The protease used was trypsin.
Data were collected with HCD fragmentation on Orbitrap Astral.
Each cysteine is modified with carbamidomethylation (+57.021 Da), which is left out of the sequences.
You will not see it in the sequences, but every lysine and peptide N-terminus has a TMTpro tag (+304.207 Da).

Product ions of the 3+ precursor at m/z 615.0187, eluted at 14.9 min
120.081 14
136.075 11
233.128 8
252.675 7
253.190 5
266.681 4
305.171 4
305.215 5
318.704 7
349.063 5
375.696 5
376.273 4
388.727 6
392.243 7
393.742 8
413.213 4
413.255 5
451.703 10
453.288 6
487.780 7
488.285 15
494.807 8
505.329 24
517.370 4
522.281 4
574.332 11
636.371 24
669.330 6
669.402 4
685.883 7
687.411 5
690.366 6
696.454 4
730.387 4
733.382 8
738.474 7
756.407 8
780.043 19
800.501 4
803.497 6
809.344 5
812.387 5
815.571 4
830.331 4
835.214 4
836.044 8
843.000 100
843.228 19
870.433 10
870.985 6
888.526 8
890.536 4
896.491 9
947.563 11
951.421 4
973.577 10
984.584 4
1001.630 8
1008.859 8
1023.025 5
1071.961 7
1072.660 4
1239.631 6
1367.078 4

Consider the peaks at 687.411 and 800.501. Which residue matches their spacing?
The separation is 113.090, consistent with leucine or isoleucine (L/I) at residue mass 113.084.

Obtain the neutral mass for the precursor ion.
1842.034 Da; that is (m/z − 1.00728) times 3.

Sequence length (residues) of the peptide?
It has 13 residues.

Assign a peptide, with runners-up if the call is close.
SLMPYFLLTQAVR (high)

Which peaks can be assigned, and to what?
m/z 574.332: y5
m/z 687.411: y6
m/z 800.501: y7
m/z 947.563: y8
m/z 392.243: b1
m/z 505.329: b2
m/z 636.371: b3
m/z 896.491: b5
m/z 669.402: y6-H2O
m/z 120.081: F immonium
m/z 136.075: Y immonium
m/z 305.215: whole tag

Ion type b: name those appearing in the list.
b1, b2, b3 and b5.